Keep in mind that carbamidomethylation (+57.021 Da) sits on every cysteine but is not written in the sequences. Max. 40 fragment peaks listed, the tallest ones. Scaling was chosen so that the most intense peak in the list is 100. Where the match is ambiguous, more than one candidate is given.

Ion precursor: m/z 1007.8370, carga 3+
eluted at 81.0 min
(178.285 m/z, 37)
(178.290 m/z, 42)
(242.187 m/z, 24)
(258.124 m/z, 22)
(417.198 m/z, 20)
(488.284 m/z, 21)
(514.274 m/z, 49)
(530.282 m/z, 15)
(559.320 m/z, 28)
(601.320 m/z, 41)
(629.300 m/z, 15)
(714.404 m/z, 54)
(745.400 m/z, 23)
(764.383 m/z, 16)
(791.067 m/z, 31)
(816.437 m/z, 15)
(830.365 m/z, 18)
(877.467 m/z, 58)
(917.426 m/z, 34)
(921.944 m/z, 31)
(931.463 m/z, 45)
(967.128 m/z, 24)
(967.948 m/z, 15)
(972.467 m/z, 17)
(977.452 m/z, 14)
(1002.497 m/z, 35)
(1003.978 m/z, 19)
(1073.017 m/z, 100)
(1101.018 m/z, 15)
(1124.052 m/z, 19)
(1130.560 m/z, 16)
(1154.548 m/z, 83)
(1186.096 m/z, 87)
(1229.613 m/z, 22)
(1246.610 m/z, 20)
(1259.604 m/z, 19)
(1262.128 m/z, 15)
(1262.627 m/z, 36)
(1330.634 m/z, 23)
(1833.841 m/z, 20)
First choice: TSEVIAIYPITPSSTMAEQADAWAGNGLK (prob. 99%)
Modifications: none
Molecular formula: C133H209N33O45S
Explained intensity: 59%
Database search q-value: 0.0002
Source protein: Probable pyruvate-flavodoxin oxidoreductase (ydbK, P52647)
Residues: 17-45
Organism: Escherichia coli
Identified fragments: 1073.017 y21++, 1154.548 y22++, 877.467 b8, 714.404 b7, 931.463 y9, 601.320 b6, 1002.497 y10, 917.426 y18++, 559.320 y6, 242.187 y2-H2O, 745.400 y7, 1330.634 y13, 258.124 internal AW, 488.284 y5, 417.198 b4, 1833.841 y18, 1246.610 y24++, 1259.604 y12, 1130.560 y11, 530.282 b5, 967.948 y19++, 816.437 y8

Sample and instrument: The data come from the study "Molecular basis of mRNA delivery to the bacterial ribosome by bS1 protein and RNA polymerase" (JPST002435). Sample source (organism): Escherichia coli. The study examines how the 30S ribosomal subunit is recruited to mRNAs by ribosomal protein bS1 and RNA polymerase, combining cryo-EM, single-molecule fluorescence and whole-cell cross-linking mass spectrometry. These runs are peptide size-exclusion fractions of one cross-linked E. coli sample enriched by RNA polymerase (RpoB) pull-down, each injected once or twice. Recorded for this sample: fraction: peptide SEC fraction 7. Proteins were subjected to digestion with trypsin. MS instrument: Orbitrap Fusion Lumos | fragmentation: HCD.